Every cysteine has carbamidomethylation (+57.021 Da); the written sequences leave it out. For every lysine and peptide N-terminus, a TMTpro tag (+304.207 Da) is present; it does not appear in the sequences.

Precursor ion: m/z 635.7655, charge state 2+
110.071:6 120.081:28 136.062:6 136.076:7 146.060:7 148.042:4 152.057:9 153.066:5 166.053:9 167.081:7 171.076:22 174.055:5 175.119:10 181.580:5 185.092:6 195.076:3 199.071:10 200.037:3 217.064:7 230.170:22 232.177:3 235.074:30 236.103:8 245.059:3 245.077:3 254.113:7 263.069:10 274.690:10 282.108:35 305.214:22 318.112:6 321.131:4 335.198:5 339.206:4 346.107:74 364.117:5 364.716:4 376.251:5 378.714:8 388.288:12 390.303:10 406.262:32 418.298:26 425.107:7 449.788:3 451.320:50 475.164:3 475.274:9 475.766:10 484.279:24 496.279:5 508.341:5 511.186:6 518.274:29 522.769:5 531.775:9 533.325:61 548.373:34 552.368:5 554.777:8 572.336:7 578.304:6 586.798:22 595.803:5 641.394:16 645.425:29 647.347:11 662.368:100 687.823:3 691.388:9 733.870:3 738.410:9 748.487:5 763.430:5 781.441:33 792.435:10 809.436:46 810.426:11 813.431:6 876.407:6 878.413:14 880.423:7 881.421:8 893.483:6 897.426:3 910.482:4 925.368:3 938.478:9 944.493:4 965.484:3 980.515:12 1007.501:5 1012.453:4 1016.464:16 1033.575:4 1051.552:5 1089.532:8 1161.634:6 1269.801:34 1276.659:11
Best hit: IDEFES(+79.97)M(+15.99)
Confidence: secure
Calculated mass: 1269.5161 Da; Mass error: +0.3 ppm; Bond coverage: 6 of 6; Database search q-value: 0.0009
Peak annotations: Imm-F (120.081), y1-H2O (148.042), y1 (166.053), y2-H3PO4 (235.074), whole tag (305.214), y3-H3PO4 (364.117), a1 (390.303), b1 (418.298), y4-H3PO4 (511.186), b2 (533.325), b3 (662.368), a4 (781.441), b4 (809.436), a5 (910.482), b5 (938.478), b6-H3PO4 (1007.501)

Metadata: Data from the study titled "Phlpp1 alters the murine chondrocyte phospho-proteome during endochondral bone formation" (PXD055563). The sample was sourced from Mus musculus. Digested with trypsin. Data were collected on Orbitrap Fusion Lumos.